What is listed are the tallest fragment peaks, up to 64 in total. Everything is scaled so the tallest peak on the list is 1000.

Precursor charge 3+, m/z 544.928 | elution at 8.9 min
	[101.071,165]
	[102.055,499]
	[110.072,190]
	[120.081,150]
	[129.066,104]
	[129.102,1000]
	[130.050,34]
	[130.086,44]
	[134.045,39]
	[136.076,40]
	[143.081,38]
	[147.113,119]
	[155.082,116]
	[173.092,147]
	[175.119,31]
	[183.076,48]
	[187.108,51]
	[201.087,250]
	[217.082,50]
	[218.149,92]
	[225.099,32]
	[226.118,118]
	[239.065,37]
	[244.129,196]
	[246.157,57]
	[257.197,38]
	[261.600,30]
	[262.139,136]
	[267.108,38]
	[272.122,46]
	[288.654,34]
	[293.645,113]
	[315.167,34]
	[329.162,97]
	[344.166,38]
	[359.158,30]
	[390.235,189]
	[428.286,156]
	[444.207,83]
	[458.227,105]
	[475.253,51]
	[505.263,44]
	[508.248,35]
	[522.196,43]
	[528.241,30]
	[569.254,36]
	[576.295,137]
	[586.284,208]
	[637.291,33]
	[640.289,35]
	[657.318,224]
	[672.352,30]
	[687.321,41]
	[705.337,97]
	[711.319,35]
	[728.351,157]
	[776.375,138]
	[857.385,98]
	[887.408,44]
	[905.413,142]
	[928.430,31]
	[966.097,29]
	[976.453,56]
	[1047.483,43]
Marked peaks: 134.045 y1+, 262.139 y2+, 390.235 y3+, 505.263 y4+, 576.295 y5+, 288.654 y5++, 705.337 y6+, 776.375 y7+, 905.413 y8+, 976.453 y9+, 1047.483 y10+, 244.129 b2+, 359.158 b3+, 458.227 b4+, 586.284 b5+, 293.645 b5++, 657.318 b6+, 329.162 b6++, 728.351 b7+, 857.385 b8+, 928.430 b9+, 187.108 y3-NH3++, 687.321 y6-H2O+, 344.166 y6-H2O++, 887.408 y8-H2O+, 444.207 y8-H2O++, 226.118 b2-H2O+, 569.254 b5-NH3+, 640.289 b6-NH3+, 711.319 b7-NH3+, 143.081 int. AA, 173.092 int. AE-CO, 183.076 int. AE-H2O, 201.087 int. AE, 257.197 int. KK, 272.122 int. AAE, 315.167 int. AN[Deamidated]K, 101.071 imm(Q), 102.055 imm(E)
Peptide: KDDVQAAEAEAN[Deamidated]KKD 0.99
PTMs: deamidation on N12
Calculated mass: 1631.7639 Da
Intensity explained: 61%
Protein match: Neuromodulin (GAP43, P17677)
Species: Homo sapiens

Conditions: Sampled organism(s): Homo sapiens. Recorded for this sample: run type: fraction series; material: post-mortem brain tissue; clinical group: dementia; fraction: ERLIC fraction 16. The method of fragmentation was HCD.